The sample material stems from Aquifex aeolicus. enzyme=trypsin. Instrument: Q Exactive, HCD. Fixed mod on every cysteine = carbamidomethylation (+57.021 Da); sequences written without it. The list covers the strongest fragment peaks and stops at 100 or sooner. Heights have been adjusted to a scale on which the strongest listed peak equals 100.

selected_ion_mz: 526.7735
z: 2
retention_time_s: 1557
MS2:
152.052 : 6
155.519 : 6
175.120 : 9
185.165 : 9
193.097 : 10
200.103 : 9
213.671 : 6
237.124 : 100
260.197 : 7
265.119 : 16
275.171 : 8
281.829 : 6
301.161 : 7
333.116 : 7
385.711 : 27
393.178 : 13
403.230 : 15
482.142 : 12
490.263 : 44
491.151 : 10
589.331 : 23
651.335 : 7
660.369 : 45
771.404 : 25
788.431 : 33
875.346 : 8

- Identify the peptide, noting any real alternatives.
  TYQAVSGAGAK
P(correct): 0.99

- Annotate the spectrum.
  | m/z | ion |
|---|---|
| 200.103 | internal-QA |
| 237.124 | a(2) |
| 265.119 | b(2) |
| 275.171 | y(3) |
| 385.711 | y(9)-H2O^2+ |
| 393.178 | b(3) |
| 403.230 | y(5) |
| 490.263 | y(6) |
| 589.331 | y(7) |
| 660.369 | y(8) |
| 771.404 | y(9)-NH3 |
| 788.431 | y(9) |

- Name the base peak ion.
  The peak at m/z 237.124 is a(2): the first 2 residues (TY), charge 1+, minus CO.